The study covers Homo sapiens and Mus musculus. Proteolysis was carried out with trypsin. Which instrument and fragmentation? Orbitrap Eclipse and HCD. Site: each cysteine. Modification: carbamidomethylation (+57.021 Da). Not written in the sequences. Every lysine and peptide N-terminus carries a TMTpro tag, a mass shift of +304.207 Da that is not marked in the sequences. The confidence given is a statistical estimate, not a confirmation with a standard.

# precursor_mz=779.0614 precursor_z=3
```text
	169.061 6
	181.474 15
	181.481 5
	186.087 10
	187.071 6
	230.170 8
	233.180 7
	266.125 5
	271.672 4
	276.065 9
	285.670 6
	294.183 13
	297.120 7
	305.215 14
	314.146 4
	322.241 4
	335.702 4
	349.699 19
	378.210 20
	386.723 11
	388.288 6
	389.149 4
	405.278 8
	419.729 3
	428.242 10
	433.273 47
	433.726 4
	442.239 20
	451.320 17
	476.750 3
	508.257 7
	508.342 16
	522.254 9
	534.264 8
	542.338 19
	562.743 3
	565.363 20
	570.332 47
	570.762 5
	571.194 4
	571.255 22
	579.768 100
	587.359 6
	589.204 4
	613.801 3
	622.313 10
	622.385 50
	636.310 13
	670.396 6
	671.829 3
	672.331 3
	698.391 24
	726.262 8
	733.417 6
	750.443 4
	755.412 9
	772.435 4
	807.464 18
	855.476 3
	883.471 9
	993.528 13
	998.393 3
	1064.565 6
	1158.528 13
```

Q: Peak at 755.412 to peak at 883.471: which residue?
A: Measured gap 128.059 versus residue mass 128.059: a match to glutamine (Q).

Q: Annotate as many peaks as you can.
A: y1 (451.320), y2 (508.342), y3 (565.363), y4 (622.385), y5 (750.443), y6 (807.464), y8 (993.528), y9 (1064.565), b1 (433.273), b2 (570.332), b2++ (285.670), b3 (698.391), b3++ (349.699), b4 (755.412), b4++ (378.210), b5 (883.471), b5++ (442.239), b6++ (522.254), b7 (1158.528), b7++ (579.768), b8++ (636.310), b9++ (671.829), y5-NH3 (733.417), b5-NH3++ (433.726), b7-H2O++ (570.762), b7-NH3++ (571.255), a1 (405.278), a2 (542.338), a3 (670.396), a5 (855.476), internal GE-H2O (169.061), internal QG (186.087), internal GE (187.071), internal HQ (266.125), internal CD (276.065), internal QGQ (314.146), internal CDL (389.149), intact tag (305.215), b9++ isotope (672.331)

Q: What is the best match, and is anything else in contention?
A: QHQGQCDLAGEGQGGGK - 99%